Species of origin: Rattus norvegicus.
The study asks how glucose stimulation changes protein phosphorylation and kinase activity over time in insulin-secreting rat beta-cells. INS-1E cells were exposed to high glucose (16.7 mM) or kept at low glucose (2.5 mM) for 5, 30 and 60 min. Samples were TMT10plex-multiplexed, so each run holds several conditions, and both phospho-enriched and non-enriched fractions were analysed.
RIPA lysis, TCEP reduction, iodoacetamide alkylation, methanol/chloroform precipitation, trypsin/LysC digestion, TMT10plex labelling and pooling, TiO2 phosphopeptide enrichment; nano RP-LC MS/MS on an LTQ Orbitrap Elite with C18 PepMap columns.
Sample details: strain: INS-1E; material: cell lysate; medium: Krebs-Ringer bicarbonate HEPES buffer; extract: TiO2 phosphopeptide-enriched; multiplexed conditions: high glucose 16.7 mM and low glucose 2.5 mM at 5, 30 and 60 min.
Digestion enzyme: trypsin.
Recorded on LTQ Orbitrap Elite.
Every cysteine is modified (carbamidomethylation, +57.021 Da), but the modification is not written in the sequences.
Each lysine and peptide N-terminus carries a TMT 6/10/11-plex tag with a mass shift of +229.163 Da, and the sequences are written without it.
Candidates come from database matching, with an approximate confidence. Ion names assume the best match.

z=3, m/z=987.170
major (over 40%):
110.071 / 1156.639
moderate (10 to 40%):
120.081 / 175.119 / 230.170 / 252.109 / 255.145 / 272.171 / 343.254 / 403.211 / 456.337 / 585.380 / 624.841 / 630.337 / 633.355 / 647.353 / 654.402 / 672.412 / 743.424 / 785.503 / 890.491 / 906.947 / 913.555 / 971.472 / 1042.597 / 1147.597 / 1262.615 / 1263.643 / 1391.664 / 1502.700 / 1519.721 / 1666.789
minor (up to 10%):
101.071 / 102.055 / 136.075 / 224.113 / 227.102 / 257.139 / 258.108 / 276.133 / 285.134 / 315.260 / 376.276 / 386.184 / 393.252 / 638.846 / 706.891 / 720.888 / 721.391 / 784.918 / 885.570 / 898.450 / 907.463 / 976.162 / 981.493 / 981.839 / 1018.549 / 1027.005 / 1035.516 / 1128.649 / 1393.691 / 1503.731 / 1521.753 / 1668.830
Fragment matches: 101.071 (immonium Q), 102.055 (immonium E), 110.071 (immonium H), 120.081 (immonium F), 175.119 (y1), 224.113 (internal NH-CO), 230.170 (intact tag), 252.109 (internal NH), 255.145 (y2-NH3), 257.139 (internal HF-CO), 258.108 (internal QE), 272.171 (y2), 276.133 (internal FQ), 285.134 (internal HF), 315.260 (a1), 343.254 (b1), 386.184 (y3-NH3), 403.211 (y3), 456.337 (b2), 585.380 (b3), 630.337 (y6), 638.846 (b9-NH3^2), 647.353 (b9^2), 654.402 (b4-H2O), 672.412 (b4), 720.888 (b10^2), 721.391 (b10^2 iso1), 743.424 (y7), 784.918 (b11^2), 785.503 (b5), 890.491 (y8), 906.947 (b13^2), 913.555 (b6), 971.472 (b14^2), 981.493 (parent-NH3^3), 1018.549 (y9), 1042.597 (b7), 1128.649 (a8), 1147.597 (y10), 1156.639 (b8), 1262.615 (y11), 1391.664 (y12), 1502.700 (y13-NH3), 1519.721 (y13), 1666.789 (y14)
Candidates:
* LLESLQENHFQEDEQFLGAVMPR 99%
Mods: only the fixed ones
Formula: C128[13C]4H204N33[15N]O41S
Calculated mass: 2958.4748 Da
Bond coverage: 20 of 22
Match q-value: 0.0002
Species: Rattus norvegicus
Precursor neutral mass: 2958.488 Da
Order not fixed by the main ion series: G18-V20